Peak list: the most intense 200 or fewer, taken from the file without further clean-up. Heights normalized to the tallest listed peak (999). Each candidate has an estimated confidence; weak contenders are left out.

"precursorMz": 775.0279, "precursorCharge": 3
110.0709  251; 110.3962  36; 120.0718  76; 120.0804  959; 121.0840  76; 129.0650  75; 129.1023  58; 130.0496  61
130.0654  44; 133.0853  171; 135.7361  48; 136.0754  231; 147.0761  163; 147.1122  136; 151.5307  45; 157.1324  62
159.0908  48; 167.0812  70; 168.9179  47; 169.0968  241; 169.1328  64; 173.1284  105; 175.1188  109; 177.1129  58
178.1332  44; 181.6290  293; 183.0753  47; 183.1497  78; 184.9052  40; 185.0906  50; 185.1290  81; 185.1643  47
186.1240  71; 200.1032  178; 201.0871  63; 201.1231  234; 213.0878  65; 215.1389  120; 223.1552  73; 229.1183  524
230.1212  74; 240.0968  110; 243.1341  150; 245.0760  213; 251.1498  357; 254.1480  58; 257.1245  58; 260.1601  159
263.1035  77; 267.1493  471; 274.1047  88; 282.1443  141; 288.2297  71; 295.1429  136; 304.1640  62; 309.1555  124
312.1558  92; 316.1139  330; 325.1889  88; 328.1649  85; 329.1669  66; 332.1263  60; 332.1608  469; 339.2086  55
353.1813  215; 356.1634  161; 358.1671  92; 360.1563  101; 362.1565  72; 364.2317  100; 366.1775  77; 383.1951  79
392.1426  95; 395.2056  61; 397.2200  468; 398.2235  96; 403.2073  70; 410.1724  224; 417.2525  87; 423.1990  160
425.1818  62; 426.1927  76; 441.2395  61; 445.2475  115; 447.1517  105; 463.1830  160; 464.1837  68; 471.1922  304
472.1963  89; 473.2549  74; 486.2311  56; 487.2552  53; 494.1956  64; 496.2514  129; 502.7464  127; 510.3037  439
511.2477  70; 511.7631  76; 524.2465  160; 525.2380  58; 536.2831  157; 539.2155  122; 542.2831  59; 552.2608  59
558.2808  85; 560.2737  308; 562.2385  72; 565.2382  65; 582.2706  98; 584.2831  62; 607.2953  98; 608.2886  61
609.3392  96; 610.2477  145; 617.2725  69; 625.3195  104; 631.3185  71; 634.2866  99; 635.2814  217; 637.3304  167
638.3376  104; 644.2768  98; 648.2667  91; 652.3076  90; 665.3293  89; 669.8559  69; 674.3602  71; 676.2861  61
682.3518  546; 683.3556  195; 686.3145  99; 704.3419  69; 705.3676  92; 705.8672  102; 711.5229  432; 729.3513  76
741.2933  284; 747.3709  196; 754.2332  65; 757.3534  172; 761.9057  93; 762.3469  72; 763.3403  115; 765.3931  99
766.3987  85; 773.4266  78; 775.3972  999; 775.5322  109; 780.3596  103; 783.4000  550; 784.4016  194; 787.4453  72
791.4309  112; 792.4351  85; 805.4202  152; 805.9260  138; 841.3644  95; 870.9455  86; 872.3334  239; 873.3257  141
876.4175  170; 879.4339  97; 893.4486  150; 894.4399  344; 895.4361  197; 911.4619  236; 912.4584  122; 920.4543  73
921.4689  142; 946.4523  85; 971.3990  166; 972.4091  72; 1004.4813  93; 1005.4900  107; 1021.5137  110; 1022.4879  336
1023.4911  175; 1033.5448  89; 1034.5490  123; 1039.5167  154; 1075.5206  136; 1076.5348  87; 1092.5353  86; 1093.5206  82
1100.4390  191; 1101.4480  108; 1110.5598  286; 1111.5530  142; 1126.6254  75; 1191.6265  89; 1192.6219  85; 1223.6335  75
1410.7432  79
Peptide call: FFDEAMMVELAQQTGDLHLQ [99%]
Modified residues: none | Chemical formula: C102H155N25O33S2 | Monoisotopic mass: 2322.0661 Da | Explained intensity: 48% | Backbone bonds with an ion: 17 of 19 | Neutral mass: 2322.062 Da | Order taken from the database: G15-D16
Peak annotations: 120.08 is imm(F) | 783.40 is y7 | 682.35 is y6 | 229.12 is int. VE | 267.15 is a2 | 397.22 is y3 | 510.30 is y4 | 251.15 is int. LH | 894.44 is y8-17 | 1022.49 is y9-17 | 316.11 is int. DEA | 1110.56 is y10 | 741.29 is b6 | 110.07 is imm(H) | 872.33 is b7 | 911.46 is y8 | 201.12 is int. VE-28 | 410.17 is b3 | 245.08 is int. DE | 895.44 is y8-17 M+1 | 683.36 is y6 M+1 | 784.40 is y7 M+1 | 1100.44 is b9 | 200.10 is int. AQ | 1023.49 is y9-17 M+1 | 971.40 is b8 | 147.08 is y1 | 423.20 is int. GDLH | 463.18 is int. FDEA | 260.16 is y2 | 1039.52 is y9 | 893.45 is y8-18 | 243.13 is y2-17 | 610.25 is b5 | 295.14 is b2 | 539.22 is b4 | 912.46 is y8 M+1 | 1021.51 is y9-18 | 1101.45 is b9 M+1 | 447.15 is int. DEAM | 360.16 is int. MVE | 364.23 is int. LHL | 765.39 is y7-18 | 398.22 is y3 M+1 | 392.14 is int. FDE | 665.33 is y6-17 | 274.10 is int. TGD | 1092.54 is y10-18 | 766.40 is y7-18 M+1 | 1093.52 is y10-17 | 185.13 is int. LA | 383.20 is y7-18^2 | 366.18 is int. DLH | 263.10 is int. FD | 121.08 is imm(F) M+1 | 1223.63 is y11 | 129.07 is y1-18 | 230.12 is int. VE M+1 | 223.16 is int. LH-28 | 362.16 is int. MMV | 972.41 is b8 M+1 | 464.18 is int. FDEA M+1 | 201.09 is int. EA | 304.16 is y5-18^2 | 157.13 is int. LA-28 | 130.05 is y1-17 | 332.13 is int. EAM | 257.12 is int. QQ | 183.08 is int. EA-18

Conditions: Sample source (organism): Arabidopsis thaliana. Sample details: genotype: DCS3 overexpression (HA tag); treatment: immunoprecipitation bait DCS3 (HA tag). The protease here was trypsin. Which instrument and fragmentation? Orbitrap Fusion and HCD.